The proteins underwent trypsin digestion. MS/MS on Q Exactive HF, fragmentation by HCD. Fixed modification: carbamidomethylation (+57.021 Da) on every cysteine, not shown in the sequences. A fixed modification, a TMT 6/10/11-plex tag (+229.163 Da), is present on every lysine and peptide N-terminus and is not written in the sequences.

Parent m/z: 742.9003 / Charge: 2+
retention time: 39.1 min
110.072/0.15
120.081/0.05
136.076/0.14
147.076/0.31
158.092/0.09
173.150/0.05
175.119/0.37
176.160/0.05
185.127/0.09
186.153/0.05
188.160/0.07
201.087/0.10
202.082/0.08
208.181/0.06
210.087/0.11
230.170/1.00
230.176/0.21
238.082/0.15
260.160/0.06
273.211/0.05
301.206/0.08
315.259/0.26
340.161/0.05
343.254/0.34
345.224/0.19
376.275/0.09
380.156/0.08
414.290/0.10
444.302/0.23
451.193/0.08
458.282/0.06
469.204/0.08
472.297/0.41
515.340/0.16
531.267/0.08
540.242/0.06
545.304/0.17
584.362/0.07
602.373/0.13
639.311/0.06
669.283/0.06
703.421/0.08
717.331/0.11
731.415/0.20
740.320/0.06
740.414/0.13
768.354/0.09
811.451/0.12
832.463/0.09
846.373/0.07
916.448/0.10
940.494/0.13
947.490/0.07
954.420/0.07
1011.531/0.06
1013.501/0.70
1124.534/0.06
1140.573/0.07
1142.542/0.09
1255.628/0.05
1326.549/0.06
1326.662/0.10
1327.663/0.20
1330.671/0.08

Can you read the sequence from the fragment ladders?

The neutral mass calculated from the precursor m/z 742.9003 and charge 2+ is 1483.786 Da.

The y series is read from the C-terminus and starts from water plus a proton (19.018):
y1 175.119: +156.101 = R
y3 345.224: +170.105 = perhaps A + V, or G + L/I (order unknown)
y5 545.304: +200.080 = perhaps A + E (order unknown)
y? 916.448: +371.144 = an unread stretch
y? 1013.501: +97.053 = P
y? 1142.542: +129.041 = E
End of the y ladder to MH+: 342.25 = L/I with the terminal +229.16

b series, read from the N-terminus, beginning at a proton (1.007):
b1 343.254: +342.247 = L/I with the terminal +229.16
b2 472.297: +129.043 = E
b? 740.414: +268.117 = perhaps H + M (order unknown)
b? 811.451: +71.037 = A
b? 940.494: +129.043 = E
b? 1011.531: +71.037 = A
b? 1140.573: +129.042 = tentatively E
Gap from the last b ion to MH+ - H2O: 326.21 = an unread stretch

Across the two ladders, b 740.414 to the complement of y 916.448: 171.06 = perhaps G + N (order unknown)

These steps get as far as LEP{171.06}AEA{129.042}{170.105}R, leaving the gaps open. L stands for leucine or isoleucine, which have the same mass.

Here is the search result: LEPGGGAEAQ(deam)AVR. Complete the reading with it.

Gap 171.06 -> GGG (171.064)
Gap 129.042 -> Q(deam) (129.043)
Gap 170.105 -> AV (170.106)
The peptide's calculated mass is 1483.783 Da.

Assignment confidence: confident, 99%
Annotated peaks: 158.092 y1-17; 175.119 y1; 230.170 intact tag; 315.259 a1; 340.161 internal PGGGA; 343.254 b1; 345.224 y3; 444.302 a2; 469.204 internal PGGGAE; 472.297 b2; 545.304 y5; 740.414 b6; 811.451 b7; 916.448 y10; 940.494 b8; 1011.531 b9; 1013.501 y11; 1124.534 y12-18; 1140.573 b10; 1142.542 y12